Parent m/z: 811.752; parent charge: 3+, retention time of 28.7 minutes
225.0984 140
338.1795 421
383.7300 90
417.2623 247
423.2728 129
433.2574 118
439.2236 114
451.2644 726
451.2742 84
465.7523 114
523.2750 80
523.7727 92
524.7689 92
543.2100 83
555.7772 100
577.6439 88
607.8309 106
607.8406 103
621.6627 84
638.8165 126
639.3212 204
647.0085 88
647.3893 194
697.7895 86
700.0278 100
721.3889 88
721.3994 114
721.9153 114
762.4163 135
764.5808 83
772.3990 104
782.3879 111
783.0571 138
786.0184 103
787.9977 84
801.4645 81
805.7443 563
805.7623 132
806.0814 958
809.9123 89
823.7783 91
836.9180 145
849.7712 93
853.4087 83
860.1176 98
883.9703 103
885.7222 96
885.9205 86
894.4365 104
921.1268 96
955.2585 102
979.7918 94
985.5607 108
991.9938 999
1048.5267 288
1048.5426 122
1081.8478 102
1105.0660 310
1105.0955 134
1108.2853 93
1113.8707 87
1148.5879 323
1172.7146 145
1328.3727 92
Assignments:
801.4645 → y6
465.7523 → y7++
607.8309 → y10++
721.3889 → y12++
991.9938 → y17++
1048.5267 → y18++
1105.0660 → y19++
1148.5879 → y20++
225.0984 → b2
338.1795 → b3
451.2644 → b4
647.3893 → b6
762.4163 → b7
439.2236 → b8++
638.8165 → b12++
433.2574 → b4-H2O
423.2728 → a4
805.7443 → parent-H2O+++
806.0814 → parent-NH3+++
Peptide candidates:
1. HSILPVDDDINGLNEEQKQLR [0.99]
Modified residues: none; Theoretical neutral mass: 2432.2296 Da; Bonds covered: 12 of 20; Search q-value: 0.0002; From protein: Isovaleryl-CoA dehydrogenase, mitochondrial (Ivd, Q9JHI5); Species: Mus musculus

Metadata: The biological material was derived from Mus musculus. Experimental condition: material: kidney; extract: endogenous peptide extract. No protease digestion was performed before the peptides were measured. The data come from timsTOF HT.